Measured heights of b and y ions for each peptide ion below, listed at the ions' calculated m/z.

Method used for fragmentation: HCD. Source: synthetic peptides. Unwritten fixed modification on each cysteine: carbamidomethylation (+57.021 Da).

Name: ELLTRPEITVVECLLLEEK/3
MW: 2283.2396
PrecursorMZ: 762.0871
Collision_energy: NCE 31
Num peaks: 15
147.113 999 y1
276.155 169 y2
405.198 303 y3
518.282 468 y4
631.366 201 y5
744.450 206 y6
827.448 177 b14²⁺
904.481 445 y7
914.498 210 y15²⁺
965.022 228 y16²⁺
1021.564 272 y17²⁺
1033.523 519 y8
1053.594 297 b9
1132.592 424 y9
1152.662 314 b10

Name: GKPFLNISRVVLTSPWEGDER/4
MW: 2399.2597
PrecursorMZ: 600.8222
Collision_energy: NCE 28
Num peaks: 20
175.119 136 y1
186.124 89 b2
304.162 448 y2
404.580 43 b11³⁺
419.188 43 y3
444.696 999 y7²⁺
476.210 732 y4
488.212 96 y8²⁺
507.298 104 b9²⁺
544.278 52 y14³⁺
581.972 91 y15³⁺
605.253 935 y5
606.367 278 b11²⁺
662.909 236 b12²⁺
713.432 236 b13²⁺
756.948 660 b14²⁺
791.332 378 y6
805.475 79 b15²⁺
888.385 222 y7
898.515 144 b16²⁺

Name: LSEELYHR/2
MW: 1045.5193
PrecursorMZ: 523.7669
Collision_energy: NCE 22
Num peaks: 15
175.119 209 y1
201.123 337 b2
330.166 58 b3
359.188 34 y5²⁺
423.709 561 y6²⁺
459.209 229 b4
467.225 999 y7²⁺
475.241 495 y3
572.293 110 b5
588.325 327 y4
717.368 375 y5
735.356 41 b6
846.410 489 y6
872.415 122 b7
933.442 339 y7

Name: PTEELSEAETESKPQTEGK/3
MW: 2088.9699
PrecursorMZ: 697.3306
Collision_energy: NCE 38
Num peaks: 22
147.113 165 y1
199.108 262 b2
204.134 273 y2
328.150 131 b3
330.172 46 y6²⁺
333.177 84 y3
434.225 186 y4
457.193 227 b4
562.283 56 y5
570.277 108 b5
652.820 48 y12²⁺
657.309 70 b6
659.336 999 y6
760.857 45 y14²⁺
786.352 38 b7
787.431 84 y7
874.463 190 y8
1003.505 104 y9
1104.553 138 y10
1233.596 62 y11
1304.633 68 y12
1520.708 38 y14

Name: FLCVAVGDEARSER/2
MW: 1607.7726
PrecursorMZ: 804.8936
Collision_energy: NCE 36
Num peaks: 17
175.119 860 y1
261.160 454 b2
391.194 178 y3
421.190 999 b3
520.259 93 b4
545.268 344 y10²⁺
594.802 83 y11²⁺
618.332 88 y5
674.817 682 y12²⁺
731.359 354 y13²⁺
747.374 468 y6
747.386 468 b7
862.401 225 y7
919.423 270 y8
1018.491 224 y9
1089.528 289 y10
1188.597 112 y11

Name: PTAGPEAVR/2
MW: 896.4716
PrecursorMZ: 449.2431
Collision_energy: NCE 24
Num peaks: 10
175.119 110 y1
199.108 459 b2
270.145 128 b3
286.164 73 y5²⁺
327.166 89 b4
345.224 80 y3
571.320 258 y5
628.341 467 y6
699.378 999 y7
800.426 668 y8

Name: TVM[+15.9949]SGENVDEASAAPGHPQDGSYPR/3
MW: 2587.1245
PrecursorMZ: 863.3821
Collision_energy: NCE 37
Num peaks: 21
175.119 99 y1
201.123 250 b2
272.172 118 y2
348.159 115 b3
460.217 81 y8²⁺
579.289 688 y5
605.784 285 y11²⁺
641.302 92 y12²⁺
676.821 63 y13²⁺
694.315 136 y6
720.337 42 y14²⁺
735.298 44 b7
822.374 71 y7
877.890 47 y17²⁺
919.427 999 y8
1056.486 110 y9
1113.507 87 y10
1210.560 629 y11
1281.597 158 y12
1352.634 56 y13
1439.666 48 y14

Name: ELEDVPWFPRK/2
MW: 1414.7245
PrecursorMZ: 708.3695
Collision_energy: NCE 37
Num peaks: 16
147.113 12 y1
243.134 149 b2
303.214 11 y2
367.211 5 y5²⁺
372.177 21 b3
400.267 162 y3
415.737 87 y6²⁺
487.203 77 b4
547.335 136 y4
587.306 14 y9²⁺
733.414 110 y5
830.467 999 y6
929.536 161 y7
1044.562 100 y8
1173.605 83 y9
1286.689 4 y10

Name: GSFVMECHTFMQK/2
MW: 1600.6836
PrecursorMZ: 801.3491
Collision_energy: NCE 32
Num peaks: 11
147.113 248 y1
292.129 255 b3
391.198 250 b4
406.212 191 y3
553.280 223 y4
654.328 196 y5
655.788 203 y10²⁺
791.387 236 y6
951.418 236 y7
1080.460 484 y8
1211.501 999 y9

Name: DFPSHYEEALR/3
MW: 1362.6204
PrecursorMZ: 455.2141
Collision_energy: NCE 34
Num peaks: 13
175.119 999 y1
263.103 77 b2
288.203 99 y2
359.240 122 y3
390.698 11 y6²⁺
459.227 624 y7²⁺
488.283 166 y4
502.743 300 y8²⁺
551.270 353 y9²⁺
617.325 240 y5
780.389 413 y6
917.448 68 y7
1004.480 64 y8

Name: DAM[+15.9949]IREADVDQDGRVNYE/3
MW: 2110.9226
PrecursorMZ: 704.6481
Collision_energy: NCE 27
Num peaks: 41
148.060 395 y1
187.071 77 b2
302.150 7 b5²⁺
311.124 441 y2
334.107 150 b3
366.671 53 b6²⁺
369.182 8 y6²⁺
402.189 38 b7²⁺
425.167 45 y3
426.696 6 y7²⁺
447.191 22 b4
459.703 257 b8²⁺
490.725 57 y8²⁺
509.237 93 b9²⁺
524.235 28 y4
548.239 26 y9²⁺
566.751 116 b10²⁺
597.773 12 y10²⁺
603.292 60 b5
630.780 27 b11²⁺
680.336 25 y5
688.293 22 b12²⁺
732.334 96 b6
737.358 334 y6
794.855 222 b14²⁺
803.372 139 b7
833.377 68 y14²⁺
844.389 196 b15²⁺
852.385 459 y7
889.919 65 y15²⁺
901.410 999 b16²⁺
918.399 663 b8
963.437 193 y16²⁺
980.443 210 y8
982.942 320 b17²⁺
1017.467 257 b9
1095.470 193 y9
1132.494 187 b10
1194.539 18 y10
1309.566 9 y11
1375.579 13 b12